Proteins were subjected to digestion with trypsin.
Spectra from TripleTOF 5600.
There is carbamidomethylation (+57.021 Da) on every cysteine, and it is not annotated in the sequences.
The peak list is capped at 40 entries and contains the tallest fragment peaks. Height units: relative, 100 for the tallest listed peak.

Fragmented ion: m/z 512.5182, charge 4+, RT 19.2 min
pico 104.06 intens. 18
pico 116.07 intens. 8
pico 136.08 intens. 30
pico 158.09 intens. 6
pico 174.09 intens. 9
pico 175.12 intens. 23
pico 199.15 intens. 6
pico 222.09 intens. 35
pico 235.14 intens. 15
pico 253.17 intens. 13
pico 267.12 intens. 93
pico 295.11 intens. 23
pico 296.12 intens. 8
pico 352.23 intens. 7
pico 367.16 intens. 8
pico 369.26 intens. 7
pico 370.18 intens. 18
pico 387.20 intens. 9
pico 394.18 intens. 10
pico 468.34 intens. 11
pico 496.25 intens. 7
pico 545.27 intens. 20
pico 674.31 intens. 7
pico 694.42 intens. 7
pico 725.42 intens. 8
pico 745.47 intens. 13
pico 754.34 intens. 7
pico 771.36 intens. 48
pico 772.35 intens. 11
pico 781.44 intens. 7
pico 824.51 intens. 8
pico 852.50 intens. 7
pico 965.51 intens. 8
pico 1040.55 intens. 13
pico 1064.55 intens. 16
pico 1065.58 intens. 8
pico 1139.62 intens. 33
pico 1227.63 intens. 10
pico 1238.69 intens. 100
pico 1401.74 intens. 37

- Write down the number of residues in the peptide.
  17 residues.

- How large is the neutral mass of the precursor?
  First m/z − 1.00728, then × 4: 2046.044 Da.

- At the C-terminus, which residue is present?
  R = arginine.

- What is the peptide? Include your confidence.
  * DVQRM[Oxidation]YVVLRPESAPDR	fairly high, 90%

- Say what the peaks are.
  136.08  imm(Y)
158.09  y1-NH3
175.12  y1
370.18  y3-NH3
387.20  y3
545.27  y5
674.31  y6
754.34  y7-NH3
771.36  y7
1040.55  y9
1139.62  y10
1238.69  y11
1401.74  y12

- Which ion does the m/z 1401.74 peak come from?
  The ion at m/z 1401.74 is y12, corresponding to the last 12 residues (YVVLRPESAPDR), charge 1+.